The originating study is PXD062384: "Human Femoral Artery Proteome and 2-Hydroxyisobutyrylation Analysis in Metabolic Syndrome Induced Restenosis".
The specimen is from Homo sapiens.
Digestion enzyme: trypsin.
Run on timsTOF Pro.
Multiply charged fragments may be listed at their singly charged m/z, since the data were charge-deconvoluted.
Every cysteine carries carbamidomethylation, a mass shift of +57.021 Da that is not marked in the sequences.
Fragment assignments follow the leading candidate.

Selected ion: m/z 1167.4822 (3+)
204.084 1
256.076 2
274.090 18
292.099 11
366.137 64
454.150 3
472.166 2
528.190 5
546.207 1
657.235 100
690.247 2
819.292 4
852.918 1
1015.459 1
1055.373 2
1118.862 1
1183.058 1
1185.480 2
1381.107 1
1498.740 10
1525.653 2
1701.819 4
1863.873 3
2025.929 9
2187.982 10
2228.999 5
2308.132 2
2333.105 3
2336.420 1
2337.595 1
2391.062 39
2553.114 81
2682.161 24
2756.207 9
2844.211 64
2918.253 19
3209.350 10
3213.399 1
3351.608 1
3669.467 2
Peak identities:
690.25 b6+
819.29 b7+
1525.65 y25-H2O++
2682.16 y22+
Ranking:
1) ANCSQEELDEEFEQFMKELSDDSFENSDK, 0.60